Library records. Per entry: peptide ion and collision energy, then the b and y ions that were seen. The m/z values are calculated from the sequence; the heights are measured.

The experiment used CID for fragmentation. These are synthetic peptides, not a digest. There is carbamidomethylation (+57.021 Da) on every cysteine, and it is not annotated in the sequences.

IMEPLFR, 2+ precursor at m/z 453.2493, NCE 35
-----
175.119 [34] <y(1)+>
245.132 [321] <b(2)+>
266.666 [4] <y(4)++>
322.187 [50] <y(2)+>
331.187 [26] <y(5)++>
374.174 [246] <b(3)+>
396.707 [37] <y(6)++>
435.271 [56] <y(3)+>
471.227 [7] <b(4)+>
532.324 [563] <y(4)+>
584.311 [7] <b(5)+>
661.367 [1000] <y(5)+>
731.380 [16] <b(6)+>
792.407 [112] <y(6)+>
-----

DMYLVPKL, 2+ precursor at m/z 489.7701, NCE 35
-----
247.075 [308] <b(2)+>
260.197 [40] <y(2)+>
285.205 [1] <y(5)++>
357.250 [1000] <y(3)+>
366.736 [164] <y(6)++>
410.138 [445] <b(3)+>
424.223 [56] <b(7)++>
432.257 [15] <y(7)++>
456.318 [548] <y(4)+>
523.222 [368] <b(4)+>
569.402 [627] <y(5)+>
622.291 [635] <b(5)+>
719.343 [26] <b(6)+>
732.465 [740] <y(6)+>
847.438 [42] <b(7)+>
863.506 [1] <y(7)+>
-----

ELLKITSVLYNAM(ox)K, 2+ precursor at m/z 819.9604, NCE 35
-----
243.134 [49] <b(2)+>
294.148 [45] <y(2)+>
356.218 [75] <b(3)+>
365.185 [52] <y(3)+>
393.242 [9] <b(7)++>
471.242 [4] <y(8)++>
479.228 [135] <y(4)+>
484.313 [110] <b(4)+>
499.318 [6] <b(9)++>
578.308 [103] <y(10)++>
597.397 [280] <b(5)+>
642.292 [635] <y(5)+>
642.355 [635] <y(11)++>
673.390 [58] <b(12)++>
698.445 [298] <b(6)+>
698.897 [298] <y(12)++>
746.908 [55] <b(13)++>
755.376 [623] <y(6)+>
755.439 [623] <y(13)++>
785.477 [79] <b(7)+>
854.444 [145] <y(7)+>
884.545 [192] <b(8)+>
941.476 [367] <y(8)+>
997.629 [189] <b(9)+>
1042.524 [1000] <y(9)+>
1155.608 [725] <y(10)+>
1160.693 [132] <b(10)+>
1274.735 [59] <b(11)+>
1283.703 [113] <y(11)+>
1345.773 [46] <b(12)+>
1396.787 [21] <y(12)+>
1492.808 [38] <b(13)+>
1509.871 [5] <y(13)+>
-----

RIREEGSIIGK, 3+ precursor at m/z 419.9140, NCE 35
-----
147.113 [121] <y(1)+>
159.113 [20] <y(3)++>
204.134 [122] <y(2)+>
213.650 [13] <b(3)++>
270.192 [17] <b(2)+>
278.172 [29] <b(4)++>
317.218 [42] <y(3)+>
342.693 [98] <b(5)++>
352.203 [10] <y(7)++>
371.204 [45] <b(6)++>
414.720 [540] <b(7)++>
416.724 [2] <y(8)++>
426.294 [13] <b(3)+>
430.302 [32] <y(4)+>
471.262 [336] <b(8)++>
517.334 [44] <y(5)+>
527.804 [777] <b(9)++>
551.317 [18] <y(10)++>
555.336 [60] <b(4)+>
556.315 [1000] <b(10)++>
574.356 [36] <y(6)+>
684.379 [5] <b(5)+>
703.398 [9] <y(7)+>
741.400 [10] <b(6)+>
828.432 [11] <b(7)+>
832.441 [5] <y(8)+>
941.516 [12] <b(8)+>
-----